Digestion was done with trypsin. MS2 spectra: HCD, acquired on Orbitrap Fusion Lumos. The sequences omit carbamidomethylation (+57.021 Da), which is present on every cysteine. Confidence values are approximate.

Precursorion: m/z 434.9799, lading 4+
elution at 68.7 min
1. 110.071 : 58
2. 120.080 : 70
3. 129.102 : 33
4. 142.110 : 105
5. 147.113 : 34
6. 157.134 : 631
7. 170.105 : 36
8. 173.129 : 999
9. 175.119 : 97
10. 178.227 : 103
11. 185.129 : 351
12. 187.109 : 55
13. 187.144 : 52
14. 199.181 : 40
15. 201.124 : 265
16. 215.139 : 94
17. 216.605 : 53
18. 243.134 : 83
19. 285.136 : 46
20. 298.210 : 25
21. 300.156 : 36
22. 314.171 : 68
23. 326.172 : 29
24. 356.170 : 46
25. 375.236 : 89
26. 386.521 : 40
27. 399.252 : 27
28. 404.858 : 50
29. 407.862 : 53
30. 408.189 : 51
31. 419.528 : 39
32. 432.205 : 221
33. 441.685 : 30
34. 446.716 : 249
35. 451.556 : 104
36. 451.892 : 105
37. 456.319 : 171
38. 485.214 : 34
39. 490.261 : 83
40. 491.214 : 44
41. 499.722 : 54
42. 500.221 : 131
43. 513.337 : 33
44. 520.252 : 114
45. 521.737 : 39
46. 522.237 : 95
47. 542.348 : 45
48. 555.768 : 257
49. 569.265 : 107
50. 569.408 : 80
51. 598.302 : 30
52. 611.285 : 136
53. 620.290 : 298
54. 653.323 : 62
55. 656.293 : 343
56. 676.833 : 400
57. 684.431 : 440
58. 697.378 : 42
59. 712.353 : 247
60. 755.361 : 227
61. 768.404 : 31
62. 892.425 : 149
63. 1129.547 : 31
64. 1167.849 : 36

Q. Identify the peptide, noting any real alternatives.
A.
- SLLALEAFHVSHPCR | 99%

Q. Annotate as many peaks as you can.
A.
imm H: 110.071
imm F: 120.080
a(2): 173.129
y(1): 175.119
int. VS: 187.109
b(2): 201.124
int. LE-CO: 215.139
y(3)++: 216.605
int. LE: 243.134
y(4)++: 285.136
int. ALE: 314.171
int. AFH: 356.170
y(3): 432.205
y(7)++: 446.716
y(11)+++: 451.556
y(11)+++ M+1: 451.892
int. EAFH: 485.214
y(8)++: 520.252
y(9)++: 555.768
y(4): 569.265
y(10)-H2O++: 611.285
y(10)++: 620.290
y(5): 656.293
y(11)++: 676.833
y(12)++: 712.353
y(6): 755.361
y(7): 892.425
Probable second peptide in the scan: ALDIPLVK [z=2] - y(1) 147.113, b(2) 185.129, b(3) 300.156, y(4) 456.319, y(5) 569.408, y(6) 684.431